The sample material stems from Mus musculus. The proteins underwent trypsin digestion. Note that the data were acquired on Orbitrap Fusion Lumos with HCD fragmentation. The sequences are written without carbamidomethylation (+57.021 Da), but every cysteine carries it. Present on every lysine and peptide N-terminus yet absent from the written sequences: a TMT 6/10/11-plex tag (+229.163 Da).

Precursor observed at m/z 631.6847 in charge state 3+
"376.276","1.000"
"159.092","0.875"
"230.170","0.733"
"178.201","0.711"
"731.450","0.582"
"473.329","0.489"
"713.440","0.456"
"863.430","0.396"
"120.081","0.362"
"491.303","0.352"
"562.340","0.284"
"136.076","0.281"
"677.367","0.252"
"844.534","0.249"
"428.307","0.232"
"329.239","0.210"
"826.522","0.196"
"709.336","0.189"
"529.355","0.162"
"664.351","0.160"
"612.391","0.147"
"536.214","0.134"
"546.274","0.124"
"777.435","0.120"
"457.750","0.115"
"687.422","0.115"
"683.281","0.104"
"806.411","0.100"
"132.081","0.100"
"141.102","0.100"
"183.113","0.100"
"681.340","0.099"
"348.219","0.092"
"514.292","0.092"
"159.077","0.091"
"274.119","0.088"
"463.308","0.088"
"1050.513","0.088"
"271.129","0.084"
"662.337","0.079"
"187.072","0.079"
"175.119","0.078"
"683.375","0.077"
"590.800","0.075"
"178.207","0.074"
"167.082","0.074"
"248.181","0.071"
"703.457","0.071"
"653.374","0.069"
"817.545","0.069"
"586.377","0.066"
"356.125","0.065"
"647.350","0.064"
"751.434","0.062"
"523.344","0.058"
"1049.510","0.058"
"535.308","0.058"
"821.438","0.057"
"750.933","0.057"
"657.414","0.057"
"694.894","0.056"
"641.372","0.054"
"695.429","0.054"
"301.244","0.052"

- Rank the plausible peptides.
    VVTTTLWGEDADK (99%)

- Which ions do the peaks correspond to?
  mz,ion
159.077,int(GE-CO)
159.092,imm W
187.072,int(GE)
230.170,cleaved tag
301.244,a1
329.239,b1
376.276,y1
428.307,b2
491.303,y2
529.355,b3
562.340,y3
612.391,b4-H2O
677.367,y4
703.457,a5
713.440,b5-H2O
731.450,b5
806.411,y5
826.522,b6-H2O
844.534,b6
863.430,y6
1049.510,y7

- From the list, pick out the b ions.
  b1, b2, b3, b5 and b6.

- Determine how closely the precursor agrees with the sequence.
  The expected m/z is 631.6838, making the error +1.4 ppm.

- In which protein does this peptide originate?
  Replication protein A 70 kDa DNA-binding subunit (Rpa1, Q8VEE4), residues 364 to 376.